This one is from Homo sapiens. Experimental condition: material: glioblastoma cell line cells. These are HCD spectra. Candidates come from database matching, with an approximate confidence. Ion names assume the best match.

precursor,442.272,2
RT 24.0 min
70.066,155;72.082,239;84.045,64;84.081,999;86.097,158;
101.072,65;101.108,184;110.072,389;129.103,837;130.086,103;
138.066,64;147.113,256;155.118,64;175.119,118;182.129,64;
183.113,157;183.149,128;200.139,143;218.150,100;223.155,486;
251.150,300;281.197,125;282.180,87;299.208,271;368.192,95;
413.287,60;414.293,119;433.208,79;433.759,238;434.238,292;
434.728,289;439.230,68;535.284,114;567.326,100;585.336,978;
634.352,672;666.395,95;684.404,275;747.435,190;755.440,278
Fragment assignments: Imm-P at 70.066; Imm-V at 72.082; Imm-K-17 at 84.081; a1 at 101.108; y1-18 at 129.103; y1-17 at 130.086; y1 at 147.113; b2-18 at 182.129; b2-17 at 183.113; b2 at 200.139; y2 at 218.150; b3-18 at 281.197; b3-17 at 282.180; b3 at 299.208; int VPGN at 368.192; precursor-17^2+ at 433.759; int PGNVA at 439.230; b6 at 567.326; y6 at 585.336; b7 at 666.395; y7 at 684.404; y8 at 755.440
Interpretation: KAVPGNVAK
Certainty: high, 99%
Mods: none
Molecular formula: C39H70N12O11
Calculated monoisotopic mass: 882.5287 Da
Intensity explained: 62%
Bond coverage: 6 of 8
Protein: E3 SUMO-protein ligase RanBP2 (RANBP2, P49792)
Residues the ladder does not order: P4-N6